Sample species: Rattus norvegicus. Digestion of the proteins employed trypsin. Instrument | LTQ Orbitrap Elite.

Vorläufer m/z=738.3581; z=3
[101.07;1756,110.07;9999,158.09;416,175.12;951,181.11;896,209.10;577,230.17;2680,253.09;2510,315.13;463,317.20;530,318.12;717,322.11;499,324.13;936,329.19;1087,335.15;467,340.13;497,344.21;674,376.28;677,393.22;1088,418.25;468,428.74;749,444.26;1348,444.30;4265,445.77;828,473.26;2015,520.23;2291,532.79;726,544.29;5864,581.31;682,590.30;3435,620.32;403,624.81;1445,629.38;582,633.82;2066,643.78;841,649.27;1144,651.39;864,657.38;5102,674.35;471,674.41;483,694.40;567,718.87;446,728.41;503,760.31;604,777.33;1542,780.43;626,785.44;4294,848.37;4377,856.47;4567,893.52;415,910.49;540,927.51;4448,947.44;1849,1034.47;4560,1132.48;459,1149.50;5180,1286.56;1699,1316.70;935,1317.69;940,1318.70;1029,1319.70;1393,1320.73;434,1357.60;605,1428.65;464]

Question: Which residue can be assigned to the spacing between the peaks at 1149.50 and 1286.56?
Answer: Gap 137.06: histidine (H), residue mass 137.06.

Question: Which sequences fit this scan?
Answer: [+229.1629]-NEAIQAAHDSVAQEGQC[+57.0215]R
Probability: 99%

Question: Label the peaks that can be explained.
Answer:
ion	m/z
y1	175.12
y2	335.15
y4	520.23
y5	649.27
y6	777.33
y7	848.37
y8	947.44
y9	1034.47
y10	1149.50
y11	1286.56
y11²⁺	643.78
y12	1357.60
b1	344.21
b2	473.26
b3	544.29
b4	657.38
b5	785.44
b6	856.47
b7	927.51
b8²⁺	532.79
b9²⁺	590.30
b10²⁺	633.82
b12²⁺	718.87
y1-NH3	158.09
y2-NH3	318.12
y6-NH3	760.31
b7-NH3	910.49
b10-H2O²⁺	624.81
b11-H2O²⁺	674.35
a4	629.38
int. AH-CO	181.11
int. AH	209.10
int. HD	253.09
int. QEG	315.13
int. HDS-H2O	322.11
int. AHD	324.13
int. HDS	340.13
imm Q	101.07
imm H	110.07
intact tag	230.17

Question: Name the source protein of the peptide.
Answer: Ubiquitin carboxyl-terminal hydrolase isozyme L1 (Uchl1, Q00981), residues 136 to 153.

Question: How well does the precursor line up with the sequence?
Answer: Theory gives m/z 738.3571; the error is then +1.4 ppm.

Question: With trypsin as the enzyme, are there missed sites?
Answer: Zero missed sites.

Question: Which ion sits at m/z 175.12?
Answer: Assignment for m/z 175.12: y1, i.e. the last residue (R), charge 1+.